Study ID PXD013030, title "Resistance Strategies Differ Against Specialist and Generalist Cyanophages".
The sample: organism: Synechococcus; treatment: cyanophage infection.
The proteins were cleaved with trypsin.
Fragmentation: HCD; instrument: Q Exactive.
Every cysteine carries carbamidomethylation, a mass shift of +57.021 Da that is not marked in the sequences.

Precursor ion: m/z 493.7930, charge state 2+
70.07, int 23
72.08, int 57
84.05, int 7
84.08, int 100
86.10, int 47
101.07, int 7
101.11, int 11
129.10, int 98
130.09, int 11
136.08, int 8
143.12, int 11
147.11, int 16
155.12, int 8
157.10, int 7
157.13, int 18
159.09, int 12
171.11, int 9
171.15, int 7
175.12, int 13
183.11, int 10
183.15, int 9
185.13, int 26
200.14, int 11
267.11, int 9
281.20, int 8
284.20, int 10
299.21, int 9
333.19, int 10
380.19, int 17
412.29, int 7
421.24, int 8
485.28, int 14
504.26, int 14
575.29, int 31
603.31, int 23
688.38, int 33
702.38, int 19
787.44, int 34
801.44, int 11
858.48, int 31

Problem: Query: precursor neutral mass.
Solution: The expression (m/z − 1.00728) × 2 evaluates to 985.571 Da.

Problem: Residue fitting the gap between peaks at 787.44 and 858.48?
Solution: The match is alanine (A): gap 71.04, residue mass 71.04.

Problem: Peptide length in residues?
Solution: Peptide length = 9 residues.

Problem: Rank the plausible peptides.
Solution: KAVIAGNWK (prob. 99%)

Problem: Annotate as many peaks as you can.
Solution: [(147.11, "y1"), (333.19, "y2"), (504.26, "y4"), (575.29, "y5"), (688.38, "y6"), (787.44, "y7"), (858.48, "y8"), (200.14, "b2"), (299.21, "b3"), (412.29, "b4"), (129.10, "y1-H2O"), (130.09, "y1-NH3"), (183.11, "b2-NH3"), (281.20, "b3-H2O"), (101.11, "a1"), (485.28, "precursor-NH3 2+"), (143.12, "int AV-CO"), (157.13, "int IA-CO"), (171.11, "int AV"), (185.13, "int IA"), (284.20, "int AVI"), (72.08, "imm. V"), (84.08, "imm. K-NH3"), (86.10, "imm. L/I"), (159.09, "imm. W")]